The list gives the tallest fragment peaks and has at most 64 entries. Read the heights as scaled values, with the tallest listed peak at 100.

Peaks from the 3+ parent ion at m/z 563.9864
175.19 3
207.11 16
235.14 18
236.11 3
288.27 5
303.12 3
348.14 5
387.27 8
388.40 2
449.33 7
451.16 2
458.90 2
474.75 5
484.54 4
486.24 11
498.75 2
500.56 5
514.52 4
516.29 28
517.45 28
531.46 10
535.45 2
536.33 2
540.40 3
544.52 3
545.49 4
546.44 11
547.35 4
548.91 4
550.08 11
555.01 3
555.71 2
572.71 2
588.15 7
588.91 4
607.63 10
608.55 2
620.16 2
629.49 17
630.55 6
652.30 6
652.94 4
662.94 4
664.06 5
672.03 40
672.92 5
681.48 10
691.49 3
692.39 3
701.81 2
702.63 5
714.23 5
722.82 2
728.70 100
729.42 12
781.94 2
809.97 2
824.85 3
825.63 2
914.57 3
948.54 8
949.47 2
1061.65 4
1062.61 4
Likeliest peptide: AYIEDVKEILEVLR (prob. 0.99)
PTMs: none
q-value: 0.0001
From protein: Uncharacterized protein (Tb06.2N9.480, Q584Y2)
Fragment assignments: y1 175.19; a2 207.11; b2 235.14; y2 288.27; b3 348.14; y3 387.27; y3 M+1 388.40; b8++ 474.75; y12+++ 486.24; y4 516.29; b9++ 531.46; y9++ 550.08; y10++ 607.63; y5 629.49; y5 M+1 630.55; y11++ 672.03; b6 691.49; y12++ 728.70; y13++ 809.97; b8 948.54; b8 M+1 949.47; b9 1061.65

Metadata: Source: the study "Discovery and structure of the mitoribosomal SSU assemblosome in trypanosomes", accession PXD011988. The biological source of the sample is Trypanosoma brucei brucei TREU927. Sample details: strain: TREU927; material: affinity-purified mitoribosomal small subunit assembly intermediate. The digest was prepared with trypsin. Instrument for these spectra: LTQ Orbitrap Elite. The fragment scans are low resolution (about ±0.5 m/z).